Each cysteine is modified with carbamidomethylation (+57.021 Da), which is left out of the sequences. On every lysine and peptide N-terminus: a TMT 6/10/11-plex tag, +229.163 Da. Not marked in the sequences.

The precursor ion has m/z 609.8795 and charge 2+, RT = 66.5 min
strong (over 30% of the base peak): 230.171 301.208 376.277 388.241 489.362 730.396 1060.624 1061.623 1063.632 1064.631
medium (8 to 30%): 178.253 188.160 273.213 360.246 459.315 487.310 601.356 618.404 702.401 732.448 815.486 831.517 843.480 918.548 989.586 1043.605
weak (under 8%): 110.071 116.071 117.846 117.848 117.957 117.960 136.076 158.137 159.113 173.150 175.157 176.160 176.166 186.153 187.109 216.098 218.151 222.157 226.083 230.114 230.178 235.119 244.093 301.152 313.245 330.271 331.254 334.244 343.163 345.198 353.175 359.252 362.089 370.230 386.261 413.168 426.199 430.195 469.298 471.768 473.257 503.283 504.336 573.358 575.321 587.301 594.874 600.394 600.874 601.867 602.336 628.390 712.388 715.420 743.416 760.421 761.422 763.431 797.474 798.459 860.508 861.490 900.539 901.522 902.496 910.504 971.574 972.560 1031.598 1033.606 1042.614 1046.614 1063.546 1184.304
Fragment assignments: internal SV-CO 159.113; internal SV 187.109; internal NE-CO 216.098; internal NE-H2O 226.083; intact tag 230.171; internal NE 244.093; a1+ 273.213; internal SVN 301.152; b1+ 301.208; internal VNE 343.163; y1-NH3+ 359.252; a2+ 360.246; b2-H2O+ 370.230; y1+ 376.277; b2+ 388.241; internal SVNE 430.195; a3+ 459.315; b3-H2O+ 469.298; b3+ 487.310; y2+ 489.362; a4+ 573.358; y3-H2O+ 600.394; prec-H2O++ 600.874; b4+ 601.356; y3+ 618.404; a5+ 702.401; b5-H2O+ 712.388; y4-NH3+ 715.420; b5+ 730.396; y4+ 732.448; a6+ 815.486; y5+ 831.517; b6+ 843.480; y6-H2O+ 900.539; y6-NH3+ 901.522; y6+ 918.548
Peptide matches:
1) ASVNEIK - 0.99
Theoretical neutral mass: 1217.7385 Da | Matched intensity: 59% | Bond coverage: 6 of 6 | Source protein: Methionine--tRNA ligase (metG, B8FY31) | Location: 518-524 | Taxon: Desulfitobacterium hafniense

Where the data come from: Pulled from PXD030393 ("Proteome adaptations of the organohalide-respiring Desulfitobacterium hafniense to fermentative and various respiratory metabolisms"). The sample analysed here came from Desulfitobacterium hafniense DCB-2. Recorded for this sample: strain: DCB-2; material: cells; extract: OFF-Gel peptide fraction; fraction: 04. Protein digestion was performed with trypsin. The peptide ions were fragmented by HCD; the mass spectrometer was Orbitrap Fusion Lumos.